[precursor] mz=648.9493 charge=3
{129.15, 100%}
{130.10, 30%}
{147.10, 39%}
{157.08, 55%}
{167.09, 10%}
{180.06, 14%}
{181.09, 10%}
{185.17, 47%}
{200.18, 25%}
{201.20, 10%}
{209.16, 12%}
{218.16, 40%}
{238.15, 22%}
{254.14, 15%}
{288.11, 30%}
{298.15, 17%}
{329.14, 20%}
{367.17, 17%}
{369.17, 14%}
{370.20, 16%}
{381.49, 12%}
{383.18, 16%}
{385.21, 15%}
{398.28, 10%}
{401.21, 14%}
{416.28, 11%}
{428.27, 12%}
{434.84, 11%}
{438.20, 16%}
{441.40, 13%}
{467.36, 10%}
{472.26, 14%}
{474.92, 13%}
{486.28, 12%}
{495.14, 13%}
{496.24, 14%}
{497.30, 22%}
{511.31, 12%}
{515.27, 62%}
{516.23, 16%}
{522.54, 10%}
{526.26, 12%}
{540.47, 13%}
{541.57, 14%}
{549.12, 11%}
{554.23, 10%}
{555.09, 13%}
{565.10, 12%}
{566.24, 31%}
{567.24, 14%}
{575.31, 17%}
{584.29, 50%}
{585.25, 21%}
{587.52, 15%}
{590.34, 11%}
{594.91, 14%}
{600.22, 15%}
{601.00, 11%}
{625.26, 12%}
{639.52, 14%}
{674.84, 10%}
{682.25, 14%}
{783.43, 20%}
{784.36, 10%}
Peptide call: SPSEAKS[Phospho]PAEAKS[Phospho]PAEAK
Conf.: 0.90
Could also be: SPS[Phospho]EAKSPAEAKS[Phospho]PAEAK (0.05)
The peaks do not settle the modification site.
Molecular formula: C75H127N21O35P2 | Monoisotopic mass: 1943.8279 Da | Precursor error: -0.9 ppm | Intensity explained: 47% | Bonds covered: 8 of 17 | Source protein: Neurofilament heavy polypeptide (Nefh, P19246) | Species: Mus musculus | Order not shown by the fragments: S1-P2, S3-E4, S7-K12, P14-E16
Fragment assignments for the leading candidate:
147.10: y1+
218.16: y2+
515.27: y5+
682.25: y6+
185.17: b2+
401.21: b4+
472.26: b5+
600.22: b6+
129.15: y1-H2O+
200.18: y2-H2O+
584.29: y6-H3PO4+
783.43: y8-H3PO4+
167.09: b2-H2O+
254.14: b3-H2O+
383.18: b4-H2O+
157.08: a2+
516.23: y5+ isotope
585.25: y6-H3PO4+ isotope
784.36: y8-H3PO4+ isotope

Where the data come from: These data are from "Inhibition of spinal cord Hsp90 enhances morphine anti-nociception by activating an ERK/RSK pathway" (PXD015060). The biological source of the sample is Mus musculus. Recorded for this sample: material: spinal cord lysate; extract: SDS-PAGE gel slice, in-gel trypsin digest. Spectra from Orbitrap Fusion Lumos. Expect fragment mass errors of up to 0.5 m/z.